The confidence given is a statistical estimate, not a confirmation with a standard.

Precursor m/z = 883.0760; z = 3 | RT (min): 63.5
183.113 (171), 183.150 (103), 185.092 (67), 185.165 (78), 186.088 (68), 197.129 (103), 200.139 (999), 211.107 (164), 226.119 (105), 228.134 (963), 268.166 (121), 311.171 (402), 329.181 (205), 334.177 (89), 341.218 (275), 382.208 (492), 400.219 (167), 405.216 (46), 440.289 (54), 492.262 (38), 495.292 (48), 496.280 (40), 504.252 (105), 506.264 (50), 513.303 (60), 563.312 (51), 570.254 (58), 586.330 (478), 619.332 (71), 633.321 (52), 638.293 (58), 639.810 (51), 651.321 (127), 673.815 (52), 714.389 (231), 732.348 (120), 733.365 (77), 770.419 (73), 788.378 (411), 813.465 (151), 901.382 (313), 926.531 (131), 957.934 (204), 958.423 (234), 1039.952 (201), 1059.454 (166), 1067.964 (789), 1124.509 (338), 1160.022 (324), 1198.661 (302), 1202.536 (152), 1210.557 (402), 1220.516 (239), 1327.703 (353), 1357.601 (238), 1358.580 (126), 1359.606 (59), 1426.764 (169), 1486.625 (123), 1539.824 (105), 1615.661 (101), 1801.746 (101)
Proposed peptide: NLTAIGYIWEEHTSEDHFQNSR
Est. probability: 99%
PTMs: none
Molecular formula: C116H167N33O39
Calculated monoisotopic mass: 2646.2099 Da
Precursor mass error: -1.4 ppm
Cleavages seen: 13 of 21
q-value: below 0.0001
Neutral mass: 2646.206 Da
Residues the ladder does not order: N1-L2, G6-Y7, T13-D16, Q19-R22
Peaks accounted for:
183.113 171 ?
183.150 103 ?
185.092 67 ?
185.165 78 ?
186.088 68 ?
197.129 103 ?
200.139 999 a2+
211.107 164 b2-NH3+
226.119 105 ?
228.134 963 b2+
268.166 121 ?
311.171 402 b3-H2O+
329.181 205 b3+
334.177 89 int IGY
341.218 275 ?
382.208 492 b4-H2O+
400.219 167 b4+
405.216 46 int AIGY
440.289 54 ?
492.262 38 ?
495.292 48 b5-H2O+
496.280 40 b5-NH3+
504.252 105 y4+
506.264 50 ?
513.303 60 b5+
563.312 51 ?
570.254 58 ?
586.330 478 ?
619.332 71 ?
633.321 52 ?
638.293 58 ?
639.810 51 ?
651.321 127 y5+
673.815 52 ?
714.389 231 ?
732.348 120 ?
733.365 77 ?
770.419 73 ?
788.378 411 y6+
813.465 151 ?
901.382 313 y14++
926.531 131 ?
957.934 204 y15++
958.423 234 ?
1039.952 201 ?
1059.454 166 y17-NH3++
1067.964 789 y17++
1124.509 338 y18++
1160.022 324 y19++
1198.661 302 ?
1202.536 152 ?
1210.557 402 y20++
1220.516 239 y10+
1327.703 353 ?
1357.601 238 y11+
1358.580 126 ?
1359.606 59 ?
1426.764 169 ?
1486.625 123 y12+
1539.824 105 ?
1615.661 101 y13+
1801.746 101 y14+

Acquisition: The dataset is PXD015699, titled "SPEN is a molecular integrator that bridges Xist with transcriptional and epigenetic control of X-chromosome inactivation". The sample originates from Mus musculus. Sample conditions: material: nuclear extract; extract: GFP-trap immunoprecipitate. Proteins were digested with trypsin. The spectra come from Q Exactive HF-X, and fragmentation was by HCD.